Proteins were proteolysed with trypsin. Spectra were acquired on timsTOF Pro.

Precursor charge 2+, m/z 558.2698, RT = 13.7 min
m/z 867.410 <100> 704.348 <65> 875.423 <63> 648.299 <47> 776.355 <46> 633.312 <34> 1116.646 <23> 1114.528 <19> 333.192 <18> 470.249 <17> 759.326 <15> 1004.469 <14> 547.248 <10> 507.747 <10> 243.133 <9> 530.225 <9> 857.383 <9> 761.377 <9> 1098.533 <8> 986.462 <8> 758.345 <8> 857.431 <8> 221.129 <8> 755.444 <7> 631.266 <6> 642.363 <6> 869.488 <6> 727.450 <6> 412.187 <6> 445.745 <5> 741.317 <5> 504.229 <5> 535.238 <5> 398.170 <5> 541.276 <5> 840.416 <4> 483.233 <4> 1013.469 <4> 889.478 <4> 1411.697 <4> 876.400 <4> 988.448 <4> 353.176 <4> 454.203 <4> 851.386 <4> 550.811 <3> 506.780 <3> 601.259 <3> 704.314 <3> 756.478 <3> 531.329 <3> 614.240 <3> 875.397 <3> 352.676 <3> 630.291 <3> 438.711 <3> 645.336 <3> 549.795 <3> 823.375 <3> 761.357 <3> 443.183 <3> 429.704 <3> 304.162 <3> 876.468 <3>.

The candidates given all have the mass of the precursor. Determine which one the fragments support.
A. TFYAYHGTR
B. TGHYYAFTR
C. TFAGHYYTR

TFYAYHGTR, choice A. Matched b and y ions by option: 9 for A, 1 for B and 2 for C.

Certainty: 0.99
Peak labels:
333.19 → y3
470.25 → y4
633.31 → y5
704.35 → y6
352.68 → y6++
867.41 → y7
507.75 → y8++
412.19 → b3
483.23 → b4
221.13 → a2
398.17 → int YAY